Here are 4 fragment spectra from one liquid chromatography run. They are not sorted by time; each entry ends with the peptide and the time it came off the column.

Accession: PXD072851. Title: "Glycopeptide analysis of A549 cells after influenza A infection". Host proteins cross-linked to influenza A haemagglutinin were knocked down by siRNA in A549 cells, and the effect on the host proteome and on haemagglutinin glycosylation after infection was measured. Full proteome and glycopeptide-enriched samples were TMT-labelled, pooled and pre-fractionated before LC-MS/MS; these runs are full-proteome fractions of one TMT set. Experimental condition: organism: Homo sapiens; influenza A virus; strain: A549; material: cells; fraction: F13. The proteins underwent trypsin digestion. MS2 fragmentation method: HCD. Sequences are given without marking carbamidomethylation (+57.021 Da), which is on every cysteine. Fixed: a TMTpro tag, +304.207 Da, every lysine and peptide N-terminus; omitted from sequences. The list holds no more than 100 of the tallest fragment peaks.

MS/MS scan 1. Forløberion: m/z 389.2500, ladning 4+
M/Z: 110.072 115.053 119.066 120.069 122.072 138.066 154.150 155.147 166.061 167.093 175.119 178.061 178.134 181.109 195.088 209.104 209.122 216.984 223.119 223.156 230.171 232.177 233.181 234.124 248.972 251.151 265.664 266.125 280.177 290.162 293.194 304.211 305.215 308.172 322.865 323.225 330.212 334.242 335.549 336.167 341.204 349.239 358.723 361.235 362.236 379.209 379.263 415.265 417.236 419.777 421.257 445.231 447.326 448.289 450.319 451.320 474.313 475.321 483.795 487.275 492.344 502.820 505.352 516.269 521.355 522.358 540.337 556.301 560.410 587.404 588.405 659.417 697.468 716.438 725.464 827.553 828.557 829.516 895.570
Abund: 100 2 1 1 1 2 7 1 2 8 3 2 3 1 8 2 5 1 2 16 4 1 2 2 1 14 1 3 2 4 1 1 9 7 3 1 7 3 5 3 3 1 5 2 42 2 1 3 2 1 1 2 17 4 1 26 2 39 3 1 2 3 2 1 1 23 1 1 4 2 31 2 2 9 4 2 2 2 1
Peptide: GILHIGHAK [99%]
Annotated peaks: 110.072 (imm(H)), 362.236 (b1+), 475.321 (b2+), 588.405 (b3+), 451.320 (y1+), 522.358 (y2+), 447.326 (a2+), 223.156 (int(LH-CO)), 251.151 (int(LH)), 305.215 (tag ion), 716.438 (y4+), 195.088 (int(GH)), 167.093 (int(GH-CO)), 308.172 (int(HIG)), 330.212 (y3++), 358.723 (y4++), 725.464 (b4+), 448.289 (b6++), 560.410 (a3+), 483.795 (y6++), 322.865 (y6+++), 415.265 (y5++), 266.125 (int(GHA)), 334.242 (a1+), 209.104 (int(HA)), 659.417 (y3+), 445.231 (int(HIGH)), 697.468 (a4+), 379.209 (int(IGHA)), 829.516 (y5+), 895.570 (b6+), 421.257 (int(LHIG)), 181.109 (int(HA-CO)), 540.337 (y7++), 419.777 (b5++)
Recorded at 40.5 min

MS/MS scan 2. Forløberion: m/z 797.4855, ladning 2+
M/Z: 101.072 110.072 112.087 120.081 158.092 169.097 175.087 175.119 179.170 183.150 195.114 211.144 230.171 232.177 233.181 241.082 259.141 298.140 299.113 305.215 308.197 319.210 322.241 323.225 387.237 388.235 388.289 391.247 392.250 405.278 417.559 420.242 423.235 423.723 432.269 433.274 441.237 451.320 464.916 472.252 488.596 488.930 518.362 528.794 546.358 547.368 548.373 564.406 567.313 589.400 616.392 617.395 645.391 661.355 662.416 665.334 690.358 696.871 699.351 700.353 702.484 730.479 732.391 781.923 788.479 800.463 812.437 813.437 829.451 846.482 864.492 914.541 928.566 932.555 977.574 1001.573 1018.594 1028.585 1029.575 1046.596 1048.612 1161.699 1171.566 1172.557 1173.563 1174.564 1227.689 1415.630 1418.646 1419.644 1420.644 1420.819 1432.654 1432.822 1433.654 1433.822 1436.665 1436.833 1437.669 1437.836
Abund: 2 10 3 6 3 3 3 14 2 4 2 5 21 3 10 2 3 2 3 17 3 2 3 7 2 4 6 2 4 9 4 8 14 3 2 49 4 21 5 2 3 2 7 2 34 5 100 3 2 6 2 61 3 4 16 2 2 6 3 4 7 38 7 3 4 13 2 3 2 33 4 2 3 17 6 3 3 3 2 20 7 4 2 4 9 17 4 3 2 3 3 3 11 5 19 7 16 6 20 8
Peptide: QLALW(+15.99)NPK [90%]
Annotated peaks: 548.373 (y2+), 617.395 (b3+), 433.274 (b1+), 730.479 (b4+), 546.358 (b2+), 846.482 (y4-H2O+), 451.320 (y1+), 1046.596 (b6+), 305.215 (tag ion), 932.555 (b5+), 662.416 (y3+), 405.278 (a1+), 702.484 (a4+), 518.362 (a2+), 1048.612 (y6+), 589.400 (a3+), 977.574 (y5+), 864.492 (y4+), 1161.699 (y7+), 788.479 (precursor-H2O++), 645.391 (y3-NH3+), 1028.585 (b6-H2O+), 1029.575 (b6-NH3+), 101.072 (imm(Q)), 914.541 (b5-H2O+)
Recorded at 73.3 min

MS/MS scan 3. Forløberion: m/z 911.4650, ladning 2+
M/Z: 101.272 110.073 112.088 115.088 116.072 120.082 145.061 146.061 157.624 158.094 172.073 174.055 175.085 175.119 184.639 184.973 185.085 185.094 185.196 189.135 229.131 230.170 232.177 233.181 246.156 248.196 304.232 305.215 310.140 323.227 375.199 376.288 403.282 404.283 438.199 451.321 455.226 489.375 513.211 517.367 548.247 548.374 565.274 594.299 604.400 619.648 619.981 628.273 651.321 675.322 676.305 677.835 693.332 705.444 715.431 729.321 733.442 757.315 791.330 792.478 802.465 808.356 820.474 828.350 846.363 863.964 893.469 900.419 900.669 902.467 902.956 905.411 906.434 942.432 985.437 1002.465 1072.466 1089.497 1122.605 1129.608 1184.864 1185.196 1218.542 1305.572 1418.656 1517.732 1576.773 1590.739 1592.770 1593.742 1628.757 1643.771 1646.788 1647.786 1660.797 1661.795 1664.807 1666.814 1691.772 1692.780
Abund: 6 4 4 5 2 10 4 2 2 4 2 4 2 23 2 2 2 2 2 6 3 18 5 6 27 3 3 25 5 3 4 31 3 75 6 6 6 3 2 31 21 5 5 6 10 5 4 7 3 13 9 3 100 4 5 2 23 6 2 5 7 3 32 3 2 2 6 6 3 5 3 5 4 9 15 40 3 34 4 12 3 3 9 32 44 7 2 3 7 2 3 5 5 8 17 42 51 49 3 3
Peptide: VISESPPDQW(+3.99)EAR [90%]
Annotated peaks: 693.332 (y5+), 404.283 (b1+), 1418.656 (y12+), 1002.465 (y8+), 1089.497 (y9+), 820.474 (b5+), 1305.572 (y11+), 376.288 (a1+), 517.367 (b2+), 246.156 (y2+), 305.215 (tag ion), 175.119 (y1+), 733.442 (b4+), 548.247 (y4-NH3+), 985.437 (y8-NH3+), 675.322 (y5-H2O+), 1129.608 (b8+), 604.400 (b3+), 1218.542 (y10+), 676.305 (y5-NH3+), 802.465 (b5-H2O+), 628.273 (int(PPDQW(+3.99))), 438.199 (int(PPDQ)), 757.315 (int(PPDQW(+3.99)E)), 310.140 (int(PPD)), 792.478 (a5+), 715.431 (b4-H2O+), 565.274 (y4+), 902.467 (precursor-H2O++), 905.411 (y7+), 158.094 (y1-NH3+), 705.444 (a4+), 375.199 (y3+), 112.088 (imm(R-NH3)), 229.131 (y2-NH3+), 808.356 (y6+), 1072.466 (y9-NH3+), 489.375 (a2+), 902.956 (precursor-NH3++), 791.330 (y6-NH3+), 1576.773 (b11+), 185.094 (int(SP))
Recorded at 57.9 min

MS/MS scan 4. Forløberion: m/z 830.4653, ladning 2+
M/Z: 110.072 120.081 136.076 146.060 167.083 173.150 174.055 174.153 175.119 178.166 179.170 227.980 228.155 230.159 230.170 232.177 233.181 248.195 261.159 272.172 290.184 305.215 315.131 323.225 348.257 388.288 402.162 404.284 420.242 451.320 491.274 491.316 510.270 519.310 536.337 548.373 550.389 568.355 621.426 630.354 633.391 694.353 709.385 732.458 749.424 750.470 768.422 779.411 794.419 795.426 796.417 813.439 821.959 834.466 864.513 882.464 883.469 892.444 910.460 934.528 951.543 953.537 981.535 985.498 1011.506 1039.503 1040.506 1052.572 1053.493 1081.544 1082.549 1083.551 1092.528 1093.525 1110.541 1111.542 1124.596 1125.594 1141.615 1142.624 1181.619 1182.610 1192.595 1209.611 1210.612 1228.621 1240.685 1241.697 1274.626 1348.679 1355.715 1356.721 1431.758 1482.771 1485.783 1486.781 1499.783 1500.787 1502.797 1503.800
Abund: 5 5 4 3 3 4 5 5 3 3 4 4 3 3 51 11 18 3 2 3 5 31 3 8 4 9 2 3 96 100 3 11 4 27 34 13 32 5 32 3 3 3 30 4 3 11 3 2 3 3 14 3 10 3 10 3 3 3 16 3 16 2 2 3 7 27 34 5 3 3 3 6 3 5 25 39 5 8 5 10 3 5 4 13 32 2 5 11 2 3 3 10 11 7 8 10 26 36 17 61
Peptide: DVW(+3.99)SNEAVK [90%]
Annotated peaks: 451.320 (y1+), 420.242 (b1+), 1040.506 (b6+ M+1), 550.389 (y2+), 621.426 (y3+), 305.215 (tag ion), 709.385 (b3+), 519.310 (b2+), 1039.503 (b6+), 1110.541 (b7+), 910.460 (b5+), 951.543 (y6+), 796.417 (b4+), 1209.611 (b8+), 491.316 (a2+), 750.470 (y4+), 821.959 (precursor-NH3++), 864.513 (y5+), 1011.506 (a6+), 1141.615 (y7+), 1240.685 (y8+), 1124.596 (y7-NH3+), 732.458 (y4-H2O+), 1082.549 (a7+), 768.422 (a4+), 315.131 (int(NEA)), 892.444 (b5-H2O+), 1092.528 (b7-H2O+), 1181.619 (a8+), 882.464 (a5+), 402.162 (int(SNEA))
Recorded at 54.9 min